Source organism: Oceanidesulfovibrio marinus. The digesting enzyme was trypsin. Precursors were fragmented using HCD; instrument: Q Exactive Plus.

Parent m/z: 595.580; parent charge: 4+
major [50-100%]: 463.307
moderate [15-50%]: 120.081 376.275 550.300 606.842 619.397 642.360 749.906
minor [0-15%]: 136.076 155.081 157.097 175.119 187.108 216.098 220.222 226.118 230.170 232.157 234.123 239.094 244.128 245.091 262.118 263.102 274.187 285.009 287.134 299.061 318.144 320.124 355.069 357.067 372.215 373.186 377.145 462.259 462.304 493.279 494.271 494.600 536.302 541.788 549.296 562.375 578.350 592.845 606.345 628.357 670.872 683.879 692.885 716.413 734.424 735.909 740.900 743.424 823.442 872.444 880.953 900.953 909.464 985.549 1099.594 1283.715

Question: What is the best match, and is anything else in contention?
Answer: (tmt)-RLEDLENIATNFDGVSK(tmt)
Estimated confidence: 0.99

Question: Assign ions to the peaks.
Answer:
120.08 Imm-F
157.10 int GV
187.11 int VS
216.10 int TN
226.12 int GVS-H2O
230.17 tag ion
232.16 y2++
234.12 int NF-CO
244.13 int GVS
262.12 int NF
263.10 int FD
287.13 int ATN
320.12 int FDG
372.22 b4++
376.28 y1
377.15 int NFD
463.31 y2
493.28 b6++
541.79 b7-NH3++
550.30 b7++
562.38 y3
606.84 b8++
619.40 y4
642.36 b9++
683.88 b10-H2O++
692.89 b10++
716.41 y5-H2O
734.42 y5
740.90 b11-H2O++
743.42 b4
749.91 b11++
823.44 b12++
872.44 b13-NH3++
880.95 b13++
900.95 b14-NH3++
909.46 b14++
985.55 b6
1099.59 b7
1283.72 b9

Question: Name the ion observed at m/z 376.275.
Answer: m/z 376.275: y1, the last residue (K), charge 1+.

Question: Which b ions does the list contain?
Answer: b4, b6, b7, b8, b9, b10, b11, b12, b13 and b14.

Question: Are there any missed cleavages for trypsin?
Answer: No cut occurred after R1, so the count is 1.